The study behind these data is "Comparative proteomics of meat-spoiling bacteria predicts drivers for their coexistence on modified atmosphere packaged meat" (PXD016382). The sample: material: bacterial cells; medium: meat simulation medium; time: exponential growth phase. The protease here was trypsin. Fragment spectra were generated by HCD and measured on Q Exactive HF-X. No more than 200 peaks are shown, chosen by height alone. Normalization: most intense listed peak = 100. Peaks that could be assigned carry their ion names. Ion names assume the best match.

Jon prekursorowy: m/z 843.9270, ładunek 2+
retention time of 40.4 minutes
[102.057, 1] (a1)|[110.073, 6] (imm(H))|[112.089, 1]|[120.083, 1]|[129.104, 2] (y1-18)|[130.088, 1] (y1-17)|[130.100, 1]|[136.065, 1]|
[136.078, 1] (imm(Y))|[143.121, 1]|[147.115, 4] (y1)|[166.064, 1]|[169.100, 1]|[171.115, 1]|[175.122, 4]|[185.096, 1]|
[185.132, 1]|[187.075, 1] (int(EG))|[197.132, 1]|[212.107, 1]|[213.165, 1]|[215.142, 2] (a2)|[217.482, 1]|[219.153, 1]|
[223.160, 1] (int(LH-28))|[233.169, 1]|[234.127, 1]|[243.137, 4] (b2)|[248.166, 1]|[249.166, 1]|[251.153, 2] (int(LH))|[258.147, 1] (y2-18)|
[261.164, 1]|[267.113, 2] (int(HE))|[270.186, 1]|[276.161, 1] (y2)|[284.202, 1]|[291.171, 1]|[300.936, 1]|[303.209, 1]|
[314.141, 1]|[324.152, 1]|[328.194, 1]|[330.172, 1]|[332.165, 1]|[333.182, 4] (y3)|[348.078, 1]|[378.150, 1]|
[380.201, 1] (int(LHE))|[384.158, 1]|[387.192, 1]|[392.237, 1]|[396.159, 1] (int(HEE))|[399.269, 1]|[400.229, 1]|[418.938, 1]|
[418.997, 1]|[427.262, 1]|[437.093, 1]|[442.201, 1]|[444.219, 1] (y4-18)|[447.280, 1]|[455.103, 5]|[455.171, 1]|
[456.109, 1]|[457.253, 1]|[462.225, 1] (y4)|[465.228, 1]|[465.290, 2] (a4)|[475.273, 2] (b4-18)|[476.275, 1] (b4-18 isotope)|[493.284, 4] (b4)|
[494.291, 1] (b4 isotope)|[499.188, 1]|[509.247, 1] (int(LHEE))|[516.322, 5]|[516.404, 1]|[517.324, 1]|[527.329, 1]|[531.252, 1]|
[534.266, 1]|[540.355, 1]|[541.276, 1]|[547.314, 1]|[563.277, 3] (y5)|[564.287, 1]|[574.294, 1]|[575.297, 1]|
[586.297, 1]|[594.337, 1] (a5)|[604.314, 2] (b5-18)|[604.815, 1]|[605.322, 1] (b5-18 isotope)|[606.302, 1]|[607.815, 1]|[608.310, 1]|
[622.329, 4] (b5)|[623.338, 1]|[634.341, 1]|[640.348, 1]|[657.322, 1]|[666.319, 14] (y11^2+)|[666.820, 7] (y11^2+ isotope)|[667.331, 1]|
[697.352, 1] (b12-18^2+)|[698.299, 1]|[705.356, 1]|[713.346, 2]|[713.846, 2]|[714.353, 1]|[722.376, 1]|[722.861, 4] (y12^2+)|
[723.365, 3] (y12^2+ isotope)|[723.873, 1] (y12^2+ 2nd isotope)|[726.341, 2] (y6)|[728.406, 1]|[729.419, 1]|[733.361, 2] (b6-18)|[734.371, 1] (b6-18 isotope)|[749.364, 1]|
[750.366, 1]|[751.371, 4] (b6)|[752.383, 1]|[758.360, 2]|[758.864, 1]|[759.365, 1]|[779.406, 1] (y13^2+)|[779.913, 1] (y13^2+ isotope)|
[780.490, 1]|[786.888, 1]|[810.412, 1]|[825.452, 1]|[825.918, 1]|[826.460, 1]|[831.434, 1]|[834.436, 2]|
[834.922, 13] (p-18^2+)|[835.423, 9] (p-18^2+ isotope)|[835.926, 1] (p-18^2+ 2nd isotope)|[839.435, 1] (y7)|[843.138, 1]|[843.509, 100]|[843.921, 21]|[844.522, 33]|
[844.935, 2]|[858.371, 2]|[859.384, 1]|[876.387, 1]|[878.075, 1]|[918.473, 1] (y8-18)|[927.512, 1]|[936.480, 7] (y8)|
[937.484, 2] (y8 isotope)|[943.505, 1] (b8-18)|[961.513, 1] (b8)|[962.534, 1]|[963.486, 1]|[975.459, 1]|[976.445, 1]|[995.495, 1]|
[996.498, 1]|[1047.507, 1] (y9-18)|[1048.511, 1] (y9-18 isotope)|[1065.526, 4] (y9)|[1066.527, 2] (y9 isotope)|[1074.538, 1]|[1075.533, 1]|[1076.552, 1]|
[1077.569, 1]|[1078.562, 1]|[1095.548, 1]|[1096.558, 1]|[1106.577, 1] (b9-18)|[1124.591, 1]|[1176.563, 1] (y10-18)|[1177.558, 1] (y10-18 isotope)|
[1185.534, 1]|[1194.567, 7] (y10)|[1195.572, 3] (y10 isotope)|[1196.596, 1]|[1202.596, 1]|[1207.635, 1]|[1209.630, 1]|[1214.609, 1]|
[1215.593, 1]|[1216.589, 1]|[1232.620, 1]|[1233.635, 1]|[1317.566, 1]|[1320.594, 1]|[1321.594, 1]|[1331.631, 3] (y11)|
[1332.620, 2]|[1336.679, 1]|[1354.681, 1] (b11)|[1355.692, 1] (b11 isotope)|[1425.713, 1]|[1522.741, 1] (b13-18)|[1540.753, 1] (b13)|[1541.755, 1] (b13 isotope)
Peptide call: ELLHEEPIYTEGEK
P(correct): 99%
PTMs: none
Error: +14.6 ppm
Intensity explained: 38%
Protein: DNA gyrase subunit B (gyrB, A0A1D2L125)
Position in protein: 246-259
Taxon: Brochothrix thermosphacta
Measured neutral mass: 1685.839 Da
Order not fixed by the main ion series: none